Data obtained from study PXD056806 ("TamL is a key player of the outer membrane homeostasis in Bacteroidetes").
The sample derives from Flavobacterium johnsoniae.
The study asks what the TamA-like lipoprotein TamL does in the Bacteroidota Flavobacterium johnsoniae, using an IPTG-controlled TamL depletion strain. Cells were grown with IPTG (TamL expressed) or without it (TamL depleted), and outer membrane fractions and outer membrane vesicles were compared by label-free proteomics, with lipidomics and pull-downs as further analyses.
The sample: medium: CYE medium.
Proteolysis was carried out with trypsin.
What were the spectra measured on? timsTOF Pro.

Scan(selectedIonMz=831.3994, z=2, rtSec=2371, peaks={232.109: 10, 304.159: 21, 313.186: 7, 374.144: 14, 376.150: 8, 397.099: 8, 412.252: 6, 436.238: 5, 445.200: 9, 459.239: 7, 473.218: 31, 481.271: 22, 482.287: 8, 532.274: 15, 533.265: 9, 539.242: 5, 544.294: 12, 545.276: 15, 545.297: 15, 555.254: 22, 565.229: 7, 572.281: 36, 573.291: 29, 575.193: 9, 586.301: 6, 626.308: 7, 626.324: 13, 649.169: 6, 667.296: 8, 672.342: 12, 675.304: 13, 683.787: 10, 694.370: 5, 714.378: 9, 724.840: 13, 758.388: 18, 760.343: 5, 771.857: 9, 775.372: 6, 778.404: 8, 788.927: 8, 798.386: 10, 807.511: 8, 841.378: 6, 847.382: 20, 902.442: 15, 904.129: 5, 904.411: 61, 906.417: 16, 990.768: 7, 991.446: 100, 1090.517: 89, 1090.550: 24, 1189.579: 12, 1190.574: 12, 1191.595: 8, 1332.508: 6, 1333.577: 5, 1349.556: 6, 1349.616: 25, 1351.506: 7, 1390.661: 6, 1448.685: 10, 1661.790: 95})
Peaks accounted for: [(304.159, "y2 +ER"), (532.274, "y4 +DI"), (847.382, "y7 +SNN"), (904.411, "y8 +G"), (991.446, "y9 +S"), (1090.517, "y10 +V"), (1189.579, "y11 +V"), (1349.616, "y12 +C(+57.02)"), (675.304, "y12++"), (1448.685, "y13 +V"), (724.840, "y13++"), (313.186, "b3 +NVV"), (473.218, "b4 +C(+57.02)"), (572.281, "b5 +V"), (758.388, "b7 +VS"), (902.442, "b9 +GS"), (555.254, "b5-NH3"), (798.386, "b8-NH3"), (544.294, "a5"), (1661.790, "p"), (1190.574, "y11 13C")]
Top hit: NVVC(+57.02)VVSGSNNDIER
Confidence in the match: 99%
Calculated monoisotopic mass: 1660.7839 Da
Intensity explained: 61%
Cleavages seen: 10 of 14
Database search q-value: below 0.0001
Protein match: L-threonine dehydratase (ilvA, A0A1J7BTQ6)
Organism: Flavobacterium johnsoniae
Precursor neutral mass: 1660.784 Da
Order taken from the database: N1-V2, D12-I13, E14-R15